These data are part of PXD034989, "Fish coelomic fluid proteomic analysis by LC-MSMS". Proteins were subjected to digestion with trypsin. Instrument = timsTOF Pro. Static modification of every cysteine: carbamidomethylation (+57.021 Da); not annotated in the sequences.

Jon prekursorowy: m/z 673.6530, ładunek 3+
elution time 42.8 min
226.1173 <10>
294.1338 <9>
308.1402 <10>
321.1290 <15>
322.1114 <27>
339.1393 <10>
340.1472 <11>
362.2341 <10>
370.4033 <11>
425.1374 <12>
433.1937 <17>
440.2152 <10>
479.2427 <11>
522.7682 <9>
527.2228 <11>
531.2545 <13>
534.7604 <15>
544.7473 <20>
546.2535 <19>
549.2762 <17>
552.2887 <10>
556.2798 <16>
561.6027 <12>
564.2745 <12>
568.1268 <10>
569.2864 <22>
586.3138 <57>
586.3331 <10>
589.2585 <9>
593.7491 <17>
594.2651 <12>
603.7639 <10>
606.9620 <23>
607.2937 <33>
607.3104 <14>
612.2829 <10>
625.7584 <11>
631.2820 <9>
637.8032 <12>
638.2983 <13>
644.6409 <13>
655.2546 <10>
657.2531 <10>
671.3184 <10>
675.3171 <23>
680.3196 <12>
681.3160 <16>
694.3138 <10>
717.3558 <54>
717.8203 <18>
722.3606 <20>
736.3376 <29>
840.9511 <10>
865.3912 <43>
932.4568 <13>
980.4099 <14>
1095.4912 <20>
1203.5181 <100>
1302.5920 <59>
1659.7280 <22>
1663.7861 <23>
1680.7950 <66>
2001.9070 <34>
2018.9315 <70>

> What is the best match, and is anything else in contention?
SNHPIMVDGHDVMPEVNK
Estimated probability: 99%

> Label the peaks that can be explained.
321.1290 b(3)-H2O, 322.1114 b(3)-NH3, 339.1393 b(3), 425.1374 int. DGHD, 440.2152 int. PEVN, 479.2427 int. HPIM, 534.7604 y(9)++, 544.7473 b(10)++, 549.2762 b(5), 556.2798 int. PIMVD, 569.2864 y(5)-NH3, 586.3138 y(5), 593.7491 b(11)-NH3++, 644.6409 y(17)+++, 680.3196 b(6), 717.3558 y(6), 1203.5181 b(11), 1302.5920 b(12), 1659.7280 b(15), 1663.7861 y(15)-NH3, 1680.7950 y(15), 2018.9315 precursor